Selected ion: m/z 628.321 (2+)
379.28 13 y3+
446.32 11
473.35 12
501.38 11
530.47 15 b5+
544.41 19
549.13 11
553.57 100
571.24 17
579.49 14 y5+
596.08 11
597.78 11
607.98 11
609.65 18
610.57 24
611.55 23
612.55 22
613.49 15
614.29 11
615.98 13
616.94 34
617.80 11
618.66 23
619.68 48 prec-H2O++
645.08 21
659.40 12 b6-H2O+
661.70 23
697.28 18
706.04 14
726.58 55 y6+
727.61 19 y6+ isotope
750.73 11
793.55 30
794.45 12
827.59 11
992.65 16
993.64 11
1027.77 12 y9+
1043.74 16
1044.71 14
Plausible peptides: {"LDDSVFSIGFR": "90%"}
Calculated mass: 1254.6245 Da; Explained intensity: 24%; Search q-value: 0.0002; Residues the ladder does not order: L1-D2, D3-V5, S7-I8, G9-R11

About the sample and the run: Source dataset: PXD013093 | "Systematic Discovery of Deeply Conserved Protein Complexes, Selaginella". Biological source: Selaginella moellendorffii. Sample details: run type: fraction series; material: green tissue; extract: native protein extract, size exclusion chromatography; fraction: SEC fraction 05. Cleavage enzyme: trypsin. Instrument: Orbitrap Fusion Lumos. Fragment masses are of low resolution, good to about 0.5 m/z.